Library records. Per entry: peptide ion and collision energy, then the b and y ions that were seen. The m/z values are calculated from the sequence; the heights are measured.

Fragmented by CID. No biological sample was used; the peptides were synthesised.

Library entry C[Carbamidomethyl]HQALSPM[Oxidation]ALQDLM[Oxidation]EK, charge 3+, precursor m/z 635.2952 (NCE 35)
212.099|29 (y3++)
213.581|19 (b3++)
249.100|25 (b4++)
276.155|117 (y2+)
298.097|24 (b2+)
326.155|16 (y5++)
349.158|30 (b6++)
390.184|158 (y6++)
423.191|258 (y3+)
426.155|36 (b3+)
446.726|260 (y7++)
471.202|159 (b8++)
482.244|155 (y8++)
536.275|267 (y4+)
555.762|130 (y9++)
563.263|641 (b10++)
604.289|982 (y10++)
610.277|292 (b5+)
627.292|855 (b11++)
647.805|357 (y11++)
651.302|410 (y5+)
684.805|84 (b12++)
697.309|468 (b6+)
704.347|30 (y12++)
741.347|207 (b13++)
779.360|999 (y6+)
794.361|36 (b7+)
803.894|115 (y14++)
814.865|186 (b14++)
872.424|18 (y15++)
892.444|249 (y7+)
941.397|47 (b8+)
963.482|192 (y8+)
1012.434|67 (b9+)
1110.517|53 (y9+)
1125.518|20 (b10+)
1207.570|17 (y10+)
1294.602|5 (y11+)

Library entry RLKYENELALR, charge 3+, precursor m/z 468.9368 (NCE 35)
175.119|246 (y1+)
180.124|4 (y3++)
236.666|25 (y4++)
270.192|174 (b2+)
281.179|40 (b4++)
288.203|184 (y2+)
345.700|177 (b5++)
358.208|58 (y6++)
359.240|999 (y3+)
398.287|173 (b3+)
402.722|163 (b6++)
422.730|25 (y7++)
472.324|237 (y4+)
504.261|26 (y8++)
523.785|115 (b8++)
559.304|73 (b9++)
561.351|85 (b4+)
568.309|25 (y9++)
601.367|403 (y5+)
615.846|57 (b10++)
624.851|91 (y10++)
690.393|219 (b5+)
715.410|300 (y6+)
804.436|30 (b6+)
844.452|34 (y7+)
933.479|21 (b7+)
1007.516|19 (y8+)
1046.563|2 (b8+)
1117.600|3 (b9+)
1135.611|2 (y9+)
1248.695|1 (y10+)

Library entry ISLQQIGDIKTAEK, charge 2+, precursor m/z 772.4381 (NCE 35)
276.155|33 (y2+)
314.207|13 (b3+)
347.193|47 (y3+)
431.237|67 (y8++)
442.266|52 (b4+)
448.240|177 (y4+)
551.809|18 (y10++)
570.325|165 (b5+)
576.335|153 (y5+)
599.346|13 (b11++)
615.838|140 (y11++)
634.864|11 (b12++)
672.380|437 (y12++)
683.409|184 (b6+)
689.419|395 (y6+)
699.385|20 (b13++)
715.896|332 (y13++)
740.430|35 (b7+)
804.446|103 (y7+)
855.457|178 (b8+)
861.468|999 (y8+)
968.541|96 (b9+)
974.552|509 (y9+)
1096.636|19 (b10+)
1102.610|272 (y10+)
1197.684|58 (b11+)
1230.669|63 (y11+)
1268.721|67 (b12+)
1343.753|21 (y12+)
1397.763|109 (b13+)

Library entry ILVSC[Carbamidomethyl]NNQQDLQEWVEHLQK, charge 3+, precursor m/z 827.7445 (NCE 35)
263.161|1 (y4++)
275.171|4 (y2+)
326.244|18 (b3+)
377.216|2 (y6++)
388.255|9 (y3+)
413.276|10 (b4+)
470.256|9 (y7++)
525.314|24 (y4+)
534.777|10 (y8++)
573.307|9 (b5+)
598.807|6 (y9++)
654.357|30 (y5+)
655.349|38 (y10++)
687.349|11 (b6+)
712.862|39 (y11++)
753.425|113 (y6+)
776.891|34 (y12++)
801.392|13 (b7+)
840.921|21 (y13++)
897.942|79 (y14++)
929.451|8 (b8+)
939.505|22 (y7+)
954.964|195 (y15++)
1034.979|244 (y16++)
1047.489|14 (b17++)
1057.510|6 (b9+)
1068.547|23 (y8+)
1078.495|999 (y17++)
1104.031|7 (b18++)
1168.060|9 (b19++)
1172.536|18 (b10+)
1184.571|38 (y19++)
1196.606|11 (y9+)
1285.620|6 (b11+)
1309.690|11 (y10+)
1413.679|3 (b12+)
1424.717|7 (y11+)
1542.722|5 (b13+)
1552.775|2 (y12+)
1680.834|1 (y13+)
1794.877|1 (y14+)

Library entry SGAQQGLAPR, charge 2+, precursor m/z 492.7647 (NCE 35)
145.061|6 (b2+)
175.119|94 (y1+)
216.098|68 (b3+)
257.161|24 (y5++)
272.172|999 (y2+)
321.190|11 (y6++)
343.209|805 (y3+)
344.156|265 (b4+)
385.219|151 (y7++)
420.738|133 (y8++)
449.249|39 (y9++)
472.215|237 (b5+)
513.314|535 (y5+)
529.237|44 (b6+)
641.373|376 (y6+)
642.321|470 (b7+)
713.358|515 (b8+)
769.432|51 (y7+)
810.410|36 (b9+)
840.469|13 (y8+)
897.490|1 (y9+)